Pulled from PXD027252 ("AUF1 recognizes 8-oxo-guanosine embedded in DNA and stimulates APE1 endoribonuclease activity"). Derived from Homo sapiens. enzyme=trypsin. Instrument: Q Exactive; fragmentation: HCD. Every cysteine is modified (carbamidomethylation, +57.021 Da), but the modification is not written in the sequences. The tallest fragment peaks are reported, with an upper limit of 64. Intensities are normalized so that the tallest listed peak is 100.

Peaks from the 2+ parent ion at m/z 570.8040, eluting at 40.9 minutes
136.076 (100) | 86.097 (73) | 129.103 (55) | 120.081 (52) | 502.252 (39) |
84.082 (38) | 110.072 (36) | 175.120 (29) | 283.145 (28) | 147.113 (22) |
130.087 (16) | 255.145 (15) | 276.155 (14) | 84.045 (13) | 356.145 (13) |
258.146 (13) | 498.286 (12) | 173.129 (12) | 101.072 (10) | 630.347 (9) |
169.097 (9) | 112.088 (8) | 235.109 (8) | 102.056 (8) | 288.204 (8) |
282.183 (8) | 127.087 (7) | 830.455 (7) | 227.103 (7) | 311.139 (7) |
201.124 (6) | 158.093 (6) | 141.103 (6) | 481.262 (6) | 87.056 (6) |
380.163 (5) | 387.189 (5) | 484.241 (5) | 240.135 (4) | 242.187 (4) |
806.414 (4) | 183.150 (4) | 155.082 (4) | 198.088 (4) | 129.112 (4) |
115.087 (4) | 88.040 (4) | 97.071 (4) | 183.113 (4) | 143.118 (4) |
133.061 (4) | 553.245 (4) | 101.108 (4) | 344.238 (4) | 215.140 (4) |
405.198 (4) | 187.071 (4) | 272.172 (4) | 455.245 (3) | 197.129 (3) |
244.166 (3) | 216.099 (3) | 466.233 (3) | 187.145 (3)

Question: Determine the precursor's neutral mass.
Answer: The expression (m/z − 1.00728) × 2 evaluates to 1139.593 Da.

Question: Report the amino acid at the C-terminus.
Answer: Lysine (K)

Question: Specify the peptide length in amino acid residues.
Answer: 9 residues.

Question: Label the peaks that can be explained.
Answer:
mz,ion
84.045,E-H2O immonium
84.082,K-NH3 immonium
86.097,L/I immonium
101.108,K immonium
102.056,E immonium
120.081,F immonium
129.103,y1-H2O
130.087,y1-NH3
136.076,Y immonium
147.113,y1
173.129,int(SL-CO)
183.113,int(SL-H2O)
201.124,int(SL)
227.103,int(PE)
235.109,int(FS)
242.187,int(LK)
258.146,y2-H2O
276.155,y2
283.145,a2
311.139,b2
356.145,int(PEE)
380.163,b3-H2O
387.189,y3-H2O
405.198,y3
484.241,y4-H2O
502.252,y4
630.347,y5
830.455,y7

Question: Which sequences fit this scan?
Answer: YFSLKPEEK
How sure: 99%
Other candidates: none

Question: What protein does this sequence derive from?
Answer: CD2-associated protein (CD2AP, Q9Y5K6), residues 361 to 369.

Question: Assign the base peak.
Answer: m/z 136.076 represents Y immonium, namely the immonium ion of tyrosine.

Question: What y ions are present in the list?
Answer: y1, y2, y3, y4, y5 and y7.